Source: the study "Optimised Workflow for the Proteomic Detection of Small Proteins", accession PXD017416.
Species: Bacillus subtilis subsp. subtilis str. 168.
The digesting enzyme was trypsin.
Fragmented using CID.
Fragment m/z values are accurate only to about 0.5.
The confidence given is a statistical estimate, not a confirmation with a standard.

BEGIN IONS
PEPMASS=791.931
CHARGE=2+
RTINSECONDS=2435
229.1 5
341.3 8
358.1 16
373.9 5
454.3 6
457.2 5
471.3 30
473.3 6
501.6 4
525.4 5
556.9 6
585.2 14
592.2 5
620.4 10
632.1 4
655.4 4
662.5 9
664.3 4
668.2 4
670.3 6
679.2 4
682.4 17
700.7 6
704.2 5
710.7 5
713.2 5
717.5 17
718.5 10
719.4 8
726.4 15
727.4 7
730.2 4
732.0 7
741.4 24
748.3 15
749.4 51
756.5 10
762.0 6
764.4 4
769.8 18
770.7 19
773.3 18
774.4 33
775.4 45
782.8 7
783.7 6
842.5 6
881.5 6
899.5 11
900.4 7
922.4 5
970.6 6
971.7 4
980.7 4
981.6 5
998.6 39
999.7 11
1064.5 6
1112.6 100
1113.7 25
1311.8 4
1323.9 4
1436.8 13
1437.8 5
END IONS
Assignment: (+57.02)-VVAREEGTVNPNLK (confidence 65%)
Observed mass: 1581.847 Da
Peak labels:
m/z 471.3: y4
m/z 585.2: y5
m/z 842.5: y8
m/z 741.4: b6
m/z 899.5: b8
m/z 998.6: b9
m/z 1112.6: b10
m/z 662.5: b12(2+)
m/z 1436.8: b13
m/z 454.3: y4-NH3
m/z 655.4: y12-H2O(2+)
m/z 881.5: b8-H2O
m/z 980.7: b9-H2O
m/z 981.6: b9-NH3
m/z 970.6: a9
m/z 900.4: b8 M+1
m/z 999.7: b9 M+1
m/z 1113.7: b10 M+1
m/z 1437.8: b13 M+1